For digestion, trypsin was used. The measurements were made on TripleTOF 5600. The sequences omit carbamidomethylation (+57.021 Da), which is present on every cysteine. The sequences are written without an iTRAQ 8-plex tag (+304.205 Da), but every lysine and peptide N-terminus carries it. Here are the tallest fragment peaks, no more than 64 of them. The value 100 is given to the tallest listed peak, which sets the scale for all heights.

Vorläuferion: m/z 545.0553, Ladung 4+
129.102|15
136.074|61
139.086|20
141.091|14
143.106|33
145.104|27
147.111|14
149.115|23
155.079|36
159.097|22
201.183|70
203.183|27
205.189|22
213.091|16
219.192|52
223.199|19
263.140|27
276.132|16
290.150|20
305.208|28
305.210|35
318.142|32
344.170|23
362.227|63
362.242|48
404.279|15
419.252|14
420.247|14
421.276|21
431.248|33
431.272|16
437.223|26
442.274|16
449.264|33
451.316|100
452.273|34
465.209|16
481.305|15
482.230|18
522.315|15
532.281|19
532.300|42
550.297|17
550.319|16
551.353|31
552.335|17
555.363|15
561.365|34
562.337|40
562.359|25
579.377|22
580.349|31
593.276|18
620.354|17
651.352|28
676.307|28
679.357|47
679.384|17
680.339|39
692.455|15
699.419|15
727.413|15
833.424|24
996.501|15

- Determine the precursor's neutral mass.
  That works out to 2176.192 Da: (m/z − 1.00728) × 4.

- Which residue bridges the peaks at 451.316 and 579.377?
  gap=128.061; residue=glutamine (Q); residue mass=128.059

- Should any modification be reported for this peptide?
  The answer is no.

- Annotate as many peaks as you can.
  451.316 (y1 +K), 579.377 (y2 +Q), 692.455 (y3 +L), 362.227 (b1 +G), 449.264 (b2 +S), 550.319 (b3 +T), 679.357 (b4 +E), 833.424 (b6 +PG), 996.501 (b7 +Y), 561.365 (y2-H2O), 562.359 (y2-NH3), 431.248 (b2-H2O), 532.300 (b3-H2O), 421.276 (a2), 522.315 (a3), 318.142 (PGY internal), 465.209 (PGYF internal), 136.074 (imm Y), 305.210 (whole tag)

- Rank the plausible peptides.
  GSTEPGYFQTLLQK (prob. 0.99)

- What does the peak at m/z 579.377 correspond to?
  The ion at m/z 579.377 is y2, corresponding to the last 2 residues (QK), charge 1+.